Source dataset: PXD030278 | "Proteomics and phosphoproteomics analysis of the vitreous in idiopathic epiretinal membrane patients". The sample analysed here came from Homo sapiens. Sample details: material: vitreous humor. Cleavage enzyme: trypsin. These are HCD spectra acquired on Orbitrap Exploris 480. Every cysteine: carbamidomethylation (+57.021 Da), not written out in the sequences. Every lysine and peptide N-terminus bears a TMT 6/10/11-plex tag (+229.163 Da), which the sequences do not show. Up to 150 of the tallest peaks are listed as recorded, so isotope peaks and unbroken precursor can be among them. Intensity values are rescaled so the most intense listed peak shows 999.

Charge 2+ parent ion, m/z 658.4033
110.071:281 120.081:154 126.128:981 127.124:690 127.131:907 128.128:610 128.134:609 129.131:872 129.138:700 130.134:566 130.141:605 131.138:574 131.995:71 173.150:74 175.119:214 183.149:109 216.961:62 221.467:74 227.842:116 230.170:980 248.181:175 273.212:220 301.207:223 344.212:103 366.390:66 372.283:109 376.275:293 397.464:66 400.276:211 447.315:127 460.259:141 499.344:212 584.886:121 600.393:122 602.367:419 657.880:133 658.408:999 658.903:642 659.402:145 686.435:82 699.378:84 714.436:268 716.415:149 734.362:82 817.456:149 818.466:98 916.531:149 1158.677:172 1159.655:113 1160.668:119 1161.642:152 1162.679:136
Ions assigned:
* 602.37 = y3
* 716.42 = y4
* 817.46 = y5
* 916.53 = y6
* 301.21 = b1
* 400.28 = b2
* 499.34 = b3
* 600.39 = b4
* 714.44 = b5
* 273.21 = a1
* 372.28 = a2
* 658.41 = precursor^2
* 230.17 = intact tag
* 126.13 = reporter
* 127.12 = reporter
* 127.13 = reporter
* 128.13 = reporter
* 128.13 = reporter
* 129.13 = reporter
* 129.14 = reporter
* 130.13 = reporter
* 130.14 = reporter
* 131.14 = reporter
* 658.90 = precursor^2 isotope
* 659.40 = precursor^2 2nd isotope
* 818.47 = y5 isotope
Proposed peptides:
1. AVVTNPKE (99%)
Calculated monoisotopic mass: 1314.7913 Da
Cleavages seen: 5 of 7
Source protein: Transthyretin (TTR, P02766)
Position in protein: 140-147
Protein's organism: Homo sapiens
Observed mass: 1314.792 Da
Specificity: one end was not made by the enzyme